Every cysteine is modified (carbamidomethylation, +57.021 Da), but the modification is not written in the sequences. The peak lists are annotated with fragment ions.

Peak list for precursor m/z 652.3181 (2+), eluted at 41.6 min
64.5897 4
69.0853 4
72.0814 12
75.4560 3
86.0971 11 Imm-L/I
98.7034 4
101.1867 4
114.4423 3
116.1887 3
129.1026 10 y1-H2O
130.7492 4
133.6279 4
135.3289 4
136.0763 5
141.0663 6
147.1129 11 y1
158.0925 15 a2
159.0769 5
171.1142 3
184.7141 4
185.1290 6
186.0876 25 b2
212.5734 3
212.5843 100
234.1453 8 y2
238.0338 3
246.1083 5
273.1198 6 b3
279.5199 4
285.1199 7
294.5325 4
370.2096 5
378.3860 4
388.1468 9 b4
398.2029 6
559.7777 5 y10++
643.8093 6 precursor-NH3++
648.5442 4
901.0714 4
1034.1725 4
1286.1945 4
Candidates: {"NASDPTHSFLSK": 0.90}
Calculated mass: 1302.6204 Da | Precursor mass error: +0.9 ppm | Matched intensity: 31% | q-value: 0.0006 | Protein match: Heterokaryon incompatibility protein HET-C (CNAG_03638, J9VIA8) | Residues: 448-459 | Protein's organism: Cryptococcus neoformans | Order not fixed by the main ion series: N1-A2, P5-L10

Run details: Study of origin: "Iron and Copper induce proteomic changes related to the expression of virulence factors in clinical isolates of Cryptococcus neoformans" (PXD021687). The sample is from Cryptococcus neoformans VNI. Conditions of this sample: strain: clinical isolate 2807 (VNI); material: cytoplasmic protein extract of yeast cells; medium: minimal medium. Digestion protease: trypsin. The spectra were recorded on Q Exactive HF.